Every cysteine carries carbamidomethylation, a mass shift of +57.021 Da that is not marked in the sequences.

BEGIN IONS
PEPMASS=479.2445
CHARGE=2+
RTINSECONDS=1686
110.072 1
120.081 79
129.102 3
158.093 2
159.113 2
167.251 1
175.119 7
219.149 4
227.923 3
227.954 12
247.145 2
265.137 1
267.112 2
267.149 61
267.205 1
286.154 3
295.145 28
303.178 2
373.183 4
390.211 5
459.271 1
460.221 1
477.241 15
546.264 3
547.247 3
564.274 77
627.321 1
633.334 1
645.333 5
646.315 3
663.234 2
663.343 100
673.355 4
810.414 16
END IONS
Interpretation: FFVSSSGAR, 99%
Mods: none | Share of listed intensity explained: 92% | Bond coverage: 7 of 8 | Neutral mass: 956.474 Da
Peaks accounted for: Imm-F (120.081); y1-NH3 (158.093); y1 (175.119); FV-CO internal (219.149); FV internal (247.145); a2 (267.149); y3-NH3 (286.154); b2 (295.145); y3 (303.178); y4-NH3 (373.183); y4 (390.211); y5 (477.241); y6-H2O (546.264); y6-NH3 (547.247); y6 (564.274); y7-H2O (645.333); y7-NH3 (646.315); y7 (663.343); y8 (810.414)

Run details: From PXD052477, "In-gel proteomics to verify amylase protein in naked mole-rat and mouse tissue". The study covers Mus musculus and Heterocephalus glaber. Experimental condition: extract: in-gel tryptic digest. The protease here was trypsin. Fragment spectra were generated by HCD and measured on Orbitrap Exploris 480.